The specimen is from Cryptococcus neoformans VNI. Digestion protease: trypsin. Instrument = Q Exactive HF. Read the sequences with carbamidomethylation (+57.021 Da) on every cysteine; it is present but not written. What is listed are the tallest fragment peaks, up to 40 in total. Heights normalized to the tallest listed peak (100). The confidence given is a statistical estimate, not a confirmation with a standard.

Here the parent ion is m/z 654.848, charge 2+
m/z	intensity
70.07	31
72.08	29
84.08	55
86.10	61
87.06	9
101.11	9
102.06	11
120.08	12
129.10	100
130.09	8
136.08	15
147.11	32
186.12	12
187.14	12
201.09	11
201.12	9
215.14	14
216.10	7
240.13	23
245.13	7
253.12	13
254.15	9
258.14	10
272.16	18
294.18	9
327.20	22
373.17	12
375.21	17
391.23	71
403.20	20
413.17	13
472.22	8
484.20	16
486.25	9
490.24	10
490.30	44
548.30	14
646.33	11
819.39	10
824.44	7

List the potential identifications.
KEDLAFDVPFK
How sure: 99%

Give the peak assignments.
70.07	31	Imm-P
72.08	29	Imm-V
84.08	55	Imm-K-NH3
86.10	61	Imm-L/I
87.06	9	?
101.11	9	a(1)
102.06	11	Imm-E
120.08	12	Imm-F
129.10	100	y(1)-H2O
130.09	8	y(1)-NH3
136.08	15	?
147.11	32	y(1)
186.12	12	?
187.14	12	?
201.09	11	?
201.12	9	?
215.14	14	?
216.10	7	?
240.13	23	b(2)-H2O
245.13	7	internal PF
253.12	13	?
254.15	9	?
258.14	10	b(2)
272.16	18	?
294.18	9	y(2)
327.20	22	?
373.17	12	b(3)
375.21	17	?
391.23	71	y(3)
403.20	20	?
413.17	13	?
472.22	8	?
484.20	16	?
486.25	9	b(4)
490.24	10	?
490.30	44	y(4)
548.30	14	?
646.33	11	precursor-NH3++
819.39	10	b(7)
824.44	7	?

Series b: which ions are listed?
b2, b3, b4 and b7.

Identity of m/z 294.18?
m/z 294.18 is assigned as y(2), that is, the last 2 residues (FK), charge 1+.